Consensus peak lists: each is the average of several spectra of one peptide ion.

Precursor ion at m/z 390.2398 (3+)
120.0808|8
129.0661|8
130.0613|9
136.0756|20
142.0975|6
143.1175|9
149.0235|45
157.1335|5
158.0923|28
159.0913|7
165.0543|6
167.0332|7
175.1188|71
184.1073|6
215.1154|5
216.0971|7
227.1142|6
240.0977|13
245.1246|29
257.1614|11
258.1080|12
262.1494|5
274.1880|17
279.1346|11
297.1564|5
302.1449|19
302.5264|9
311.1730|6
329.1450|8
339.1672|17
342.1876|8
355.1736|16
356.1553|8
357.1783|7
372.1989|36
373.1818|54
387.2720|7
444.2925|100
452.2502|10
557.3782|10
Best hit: EQVLAAIGLVR
Match confidence: near certain
Modified residues: none
Calculated mass: 1167.6976 Da
Matched intensity: 45%
Cleavages seen: 7 of 10
Peaks accounted for:
| m/z | ion |
|---|---|
| 158.09 | y(1)-NH3 |
| 175.12 | y(1) |
| 240.10 | b(2)-H2O |
| 257.16 | y(2)-NH3 |
| 258.11 | b(2) |
| 274.19 | y(2) |
| 339.17 | b(3)-H2O |
| 357.18 | b(3) |
| 387.27 | y(3) |
| 444.29 | y(4) |
| 452.25 | b(4)-H2O |
| 557.38 | y(5) |

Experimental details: The sample under study is from Escherichia coli. Fragment ions were generated by HCD.